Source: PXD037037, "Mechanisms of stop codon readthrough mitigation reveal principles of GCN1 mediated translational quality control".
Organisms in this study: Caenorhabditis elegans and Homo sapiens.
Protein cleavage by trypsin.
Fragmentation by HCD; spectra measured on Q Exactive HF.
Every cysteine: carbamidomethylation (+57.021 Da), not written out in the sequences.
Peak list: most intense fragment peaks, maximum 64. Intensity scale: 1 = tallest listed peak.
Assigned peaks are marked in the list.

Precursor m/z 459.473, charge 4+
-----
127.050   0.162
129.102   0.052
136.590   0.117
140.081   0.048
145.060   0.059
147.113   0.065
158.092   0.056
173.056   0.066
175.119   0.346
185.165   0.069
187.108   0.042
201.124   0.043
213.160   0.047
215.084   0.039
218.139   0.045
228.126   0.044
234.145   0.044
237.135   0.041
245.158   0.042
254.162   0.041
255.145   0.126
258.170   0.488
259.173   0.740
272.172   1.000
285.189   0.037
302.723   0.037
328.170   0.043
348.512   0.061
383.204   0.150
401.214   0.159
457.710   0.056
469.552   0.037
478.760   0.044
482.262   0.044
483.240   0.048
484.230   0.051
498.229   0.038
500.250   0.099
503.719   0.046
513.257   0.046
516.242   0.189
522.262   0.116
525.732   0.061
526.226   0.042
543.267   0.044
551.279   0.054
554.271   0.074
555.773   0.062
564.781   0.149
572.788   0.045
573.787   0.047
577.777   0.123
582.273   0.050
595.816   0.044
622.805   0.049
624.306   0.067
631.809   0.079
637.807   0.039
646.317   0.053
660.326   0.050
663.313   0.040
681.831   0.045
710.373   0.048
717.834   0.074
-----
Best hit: no confident match
Measured neutral mass: 1833.863 Da